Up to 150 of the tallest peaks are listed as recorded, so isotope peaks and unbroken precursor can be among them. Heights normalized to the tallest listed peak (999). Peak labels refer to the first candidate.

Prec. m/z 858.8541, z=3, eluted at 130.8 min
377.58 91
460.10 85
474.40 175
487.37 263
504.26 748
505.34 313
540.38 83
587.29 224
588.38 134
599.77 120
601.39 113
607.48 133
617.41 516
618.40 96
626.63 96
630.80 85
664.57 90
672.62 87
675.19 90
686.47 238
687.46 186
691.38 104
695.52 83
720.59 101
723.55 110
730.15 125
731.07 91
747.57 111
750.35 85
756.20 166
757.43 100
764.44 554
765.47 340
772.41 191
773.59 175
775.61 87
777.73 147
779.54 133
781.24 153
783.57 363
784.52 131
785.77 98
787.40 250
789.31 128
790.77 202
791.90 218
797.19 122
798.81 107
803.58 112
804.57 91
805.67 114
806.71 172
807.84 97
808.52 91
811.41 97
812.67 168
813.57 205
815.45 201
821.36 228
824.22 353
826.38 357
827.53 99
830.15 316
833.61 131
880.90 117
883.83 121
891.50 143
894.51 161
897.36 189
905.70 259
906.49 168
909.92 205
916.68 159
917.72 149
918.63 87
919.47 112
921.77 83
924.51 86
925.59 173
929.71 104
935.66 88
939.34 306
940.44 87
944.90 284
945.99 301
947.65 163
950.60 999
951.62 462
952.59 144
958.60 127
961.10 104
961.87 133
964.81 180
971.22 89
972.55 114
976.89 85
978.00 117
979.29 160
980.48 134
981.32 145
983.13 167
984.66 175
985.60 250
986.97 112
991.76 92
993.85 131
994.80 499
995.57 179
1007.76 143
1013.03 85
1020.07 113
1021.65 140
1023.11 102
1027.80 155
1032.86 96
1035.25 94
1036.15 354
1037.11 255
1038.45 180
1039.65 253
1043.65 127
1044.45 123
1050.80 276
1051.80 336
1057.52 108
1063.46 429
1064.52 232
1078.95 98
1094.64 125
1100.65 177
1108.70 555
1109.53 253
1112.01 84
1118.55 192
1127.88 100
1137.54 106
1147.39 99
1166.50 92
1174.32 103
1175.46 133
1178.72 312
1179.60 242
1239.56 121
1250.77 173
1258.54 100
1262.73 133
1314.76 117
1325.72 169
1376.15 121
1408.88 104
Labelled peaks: 504.26 y4, 617.41 y5, 764.44 y6, 950.60 y8, 1063.46 y9, 1178.72 y10, 1325.72 y11, 830.15 y14²⁺, 894.51 y15²⁺, 994.80 y17²⁺, 1108.70 y19²⁺, 783.57 y20³⁺, 587.29 b5, 686.47 b6, 787.40 b7, 1036.15 b18²⁺, 505.34 y4 13C, 618.40 y5 13C, 765.47 y6 13C, 951.62 y8 13C, 1064.52 y9 13C, 1179.60 y10 13C
Peptide call: LLK(+4.03)DIVTESNK(+4.03)FDLVSFIPLLR(+6.02)
Assignment confidence: very high, 99%
Modified residues: a SILAC label on K3, a SILAC label on K11 and a heavy SILAC label on R22
Molecular formula: C114[13C]6H190[2H]8N28O33
Precursor mass error: +1.0 ppm
Share of listed intensity explained: 31%
Bonds covered: 13 of 21
Species: Homo sapiens
Residues the ladder does not order: D4-I5, S9-K11, V15-S16, P19-R22

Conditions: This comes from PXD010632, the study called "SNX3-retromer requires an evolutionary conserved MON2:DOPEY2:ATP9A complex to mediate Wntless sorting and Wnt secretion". The specimen is from Homo sapiens. Sample details: strain: RPE-1; material: cell lysate; extract: GFP nanotrap immunoprecipitation; silac channels: GFP (light), GFP-SNX3 (medium), GFP-SNX12 (heavy). The peptides come from proteins digested with trypsin. Instrument: LTQ Orbitrap Velos; fragmentation: CID. Low-resolution MS/MS; allow 0.5 m/z on fragment masses.